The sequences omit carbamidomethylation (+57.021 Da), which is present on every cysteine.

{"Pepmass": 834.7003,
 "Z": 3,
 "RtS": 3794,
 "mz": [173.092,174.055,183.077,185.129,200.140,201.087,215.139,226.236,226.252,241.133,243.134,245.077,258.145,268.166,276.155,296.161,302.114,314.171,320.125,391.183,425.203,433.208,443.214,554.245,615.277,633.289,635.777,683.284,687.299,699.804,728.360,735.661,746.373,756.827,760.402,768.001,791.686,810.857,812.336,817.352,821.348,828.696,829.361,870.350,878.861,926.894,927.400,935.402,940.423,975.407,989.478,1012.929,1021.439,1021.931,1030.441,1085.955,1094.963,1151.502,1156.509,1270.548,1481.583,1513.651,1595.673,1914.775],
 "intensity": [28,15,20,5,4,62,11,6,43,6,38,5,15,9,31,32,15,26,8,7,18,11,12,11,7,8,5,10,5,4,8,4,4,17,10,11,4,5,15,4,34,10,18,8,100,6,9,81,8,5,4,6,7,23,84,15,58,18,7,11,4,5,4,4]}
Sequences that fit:
1. EALEW[+3.9949]LDENQNSEKEEYDEK - 0.90
Formula: C105H156N26O45
Calculated mass: 2501.0718 Da
Precursor error: +2.9 ppm
Intensity explained: 85%
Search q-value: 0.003
Measured neutral mass: 2501.079 Da
Matched peaks: 878.86 y14++, 1030.44 y16++, 935.40 y15++, 201.09 b2+, 1094.96 y17++, 243.13 internal-LE, 821.35 y13++, 296.16 b3-H2O+, 276.16 y2+, 173.09 a2+, 314.17 b3+, 1021.93 y16-NH3++, 183.08 b2-H2O+, 1151.50 y18++, 425.20 b4-H2O+, 756.83 y12++, 812.34 y6+, 258.15 y2-H2O+, 1085.96 y17-H2O++, 302.11 internal-EW[+3.9949]-H2O, 443.21 b4+, 215.14 internal-LE-CO, 433.21 internal-LEW[+3.9949], 554.25 y4+, 1270.55 y10+, 768.00 y18+++, 683.28 y5+, 828.70 prec-H2O+++, 927.40 y15-NH3++ iso1, 870.35 y14-NH3++, 940.42 y7+, 320.13 internal-EW[+3.9949], 633.29 b5+, 728.36 b6-H2O+, 615.28 b5-H2O+, 391.18 y3+, 1021.44 y16-H2O++, 1156.51 y9+, 926.89 y15-NH3++, 635.78 y10++, 185.13 internal-AL, 245.08 internal-DE, 746.37 b6+, 699.80 y11++, 791.69 y19+++

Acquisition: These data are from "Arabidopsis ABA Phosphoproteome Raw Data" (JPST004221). The analysed material came from Arabidopsis thaliana. Proteolysis: trypsin. Which instrument and fragmentation? Q Exactive and HCD.